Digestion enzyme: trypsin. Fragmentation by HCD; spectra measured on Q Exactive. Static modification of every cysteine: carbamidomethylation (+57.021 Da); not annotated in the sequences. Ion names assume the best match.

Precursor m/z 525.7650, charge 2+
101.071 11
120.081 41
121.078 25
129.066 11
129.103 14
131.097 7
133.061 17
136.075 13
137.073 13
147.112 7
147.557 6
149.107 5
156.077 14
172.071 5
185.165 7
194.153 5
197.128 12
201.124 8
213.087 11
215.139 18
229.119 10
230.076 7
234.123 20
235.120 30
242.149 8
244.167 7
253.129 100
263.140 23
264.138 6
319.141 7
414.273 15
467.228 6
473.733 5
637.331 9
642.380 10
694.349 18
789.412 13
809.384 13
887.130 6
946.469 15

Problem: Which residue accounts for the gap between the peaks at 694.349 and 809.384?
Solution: gap=115.035; residue=aspartate (D); residue mass=115.027

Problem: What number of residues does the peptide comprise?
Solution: Length: 11 residues.

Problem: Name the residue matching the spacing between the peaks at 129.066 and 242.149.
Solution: That is a gap of 113.083, so it matches leucine or isoleucine (L/I) (residue mass 113.084).

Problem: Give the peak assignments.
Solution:
- y(2), 253.13
- y(2)-H2O, 235.12
- y(7), 694.35
- y(1), 156.08
- y(8), 809.38
- a(2), 101.07
- b(2), 129.07
- y(6), 637.33
- b(3), 242.15
- internal DGG, 230.08
- y(4), 467.23

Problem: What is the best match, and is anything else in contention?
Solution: GALDGGLDVPH [0.99]

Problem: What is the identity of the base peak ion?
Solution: Identity of m/z 253.129: y(2) - the last 2 residues (PH), charge 1+.

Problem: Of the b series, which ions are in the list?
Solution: b2 and b3.

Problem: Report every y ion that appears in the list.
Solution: y1, y2, y4, y6, y7 and y8.

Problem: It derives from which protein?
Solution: Large ribosomal subunit protein uL18 C-terminal eukaryotes domain-containing protein (LOC112295058, A0A7I4DEL7), residues 188 to 198 (other genes whose proteins hold it: 3).